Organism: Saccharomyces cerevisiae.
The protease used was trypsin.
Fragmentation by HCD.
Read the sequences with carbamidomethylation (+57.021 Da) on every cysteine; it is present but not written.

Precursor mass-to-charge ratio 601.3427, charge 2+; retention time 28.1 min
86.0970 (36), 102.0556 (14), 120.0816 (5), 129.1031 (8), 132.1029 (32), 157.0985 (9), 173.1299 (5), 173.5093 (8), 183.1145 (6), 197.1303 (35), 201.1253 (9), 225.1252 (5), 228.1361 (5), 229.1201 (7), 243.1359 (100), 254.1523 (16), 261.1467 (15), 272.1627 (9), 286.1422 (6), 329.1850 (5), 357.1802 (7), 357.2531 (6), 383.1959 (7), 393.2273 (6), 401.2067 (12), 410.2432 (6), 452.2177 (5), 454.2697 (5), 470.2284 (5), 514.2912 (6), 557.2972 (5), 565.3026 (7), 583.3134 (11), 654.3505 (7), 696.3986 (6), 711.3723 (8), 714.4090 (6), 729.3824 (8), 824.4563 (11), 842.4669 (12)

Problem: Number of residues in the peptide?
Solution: The peptide has 12 residues.

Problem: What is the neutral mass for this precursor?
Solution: 1200.671 Da, from (m/z − 1.00728) × 2.

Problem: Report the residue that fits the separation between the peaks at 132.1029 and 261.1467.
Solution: They sit 129.0438 apart, and that matches glutamate (E) (residue mass 129.0426).

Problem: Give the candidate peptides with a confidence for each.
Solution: LSAIESLAGVEI
Confidence: 0.98
Other candidates: -

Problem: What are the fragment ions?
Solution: {"132.1029": "y1", "261.1467": "y2", "201.1253": "b2", "272.1627": "b3", "514.2912": "b5", "714.4090": "b7", "842.4669": "b9", "243.1359": "y2-H2O", "183.1145": "b2-H2O", "254.1523": "b3-H2O", "583.3134": "b6-H2O", "696.3986": "b7-H2O", "824.4563": "b9-H2O", "173.1299": "a2", "129.1031": "int GV-CO", "157.0985": "int GV", "228.1361": "int AGV", "229.1201": "int VE", "286.1422": "int GVE", "329.1850": "int SLAG", "357.1802": "int AGVE", "401.2067": "int SAIE", "86.0970": "imm(L/I)", "102.0556": "imm(E)"}